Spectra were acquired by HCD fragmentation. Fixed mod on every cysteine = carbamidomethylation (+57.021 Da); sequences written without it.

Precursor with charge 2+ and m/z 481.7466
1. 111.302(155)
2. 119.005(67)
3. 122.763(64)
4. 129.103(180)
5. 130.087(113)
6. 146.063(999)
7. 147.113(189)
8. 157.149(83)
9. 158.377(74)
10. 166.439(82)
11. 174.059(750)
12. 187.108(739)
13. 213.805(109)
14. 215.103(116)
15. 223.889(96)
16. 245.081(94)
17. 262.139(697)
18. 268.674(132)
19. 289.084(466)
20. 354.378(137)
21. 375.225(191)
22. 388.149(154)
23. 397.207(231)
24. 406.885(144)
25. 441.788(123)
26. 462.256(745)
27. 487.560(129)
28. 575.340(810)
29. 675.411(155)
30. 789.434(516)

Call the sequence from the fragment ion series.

For the precursor at m/z 481.7466 in charge state 2+, the neutral mass is 961.479 Da.

y ladder, starting at 19.018 for water plus a proton, read from the C-terminus:
y1 147.113: +128.095 = K
y2 262.139: +115.026 = D
y3 375.225: +113.086 = L/I
y4 462.256: +87.031 = S
y5 575.340: +113.084 = L/I
y7 789.434: +214.094 = possibly D + V (order not shown)
From the end of the y ladder to the whole peptide (MH+): 173.05 = M with the terminal +42.01

Take a proton (1.007) as the start and read the b series from the N-terminus:
b1 174.059: +173.052 = M with the terminal +42.01
b2 289.084: +115.025 = D
b3 388.149: +99.065 = V

Peptide match [+42.0106]-MDVISIDK; calc. mass 961.479 Da. The masses do not tell L from I, so that choice is not read from the ladders.

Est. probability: 0.99
Interpreted peaks:
y1	147.11
y2	262.14
y3	375.23
y4	462.26
y5	575.34
y7	789.43
b1	174.06
b2	289.08
b3	388.15
y1-H2O	129.10
y1-NH3	130.09
a1	146.06
internal DV-CO	187.11
internal DV	215.10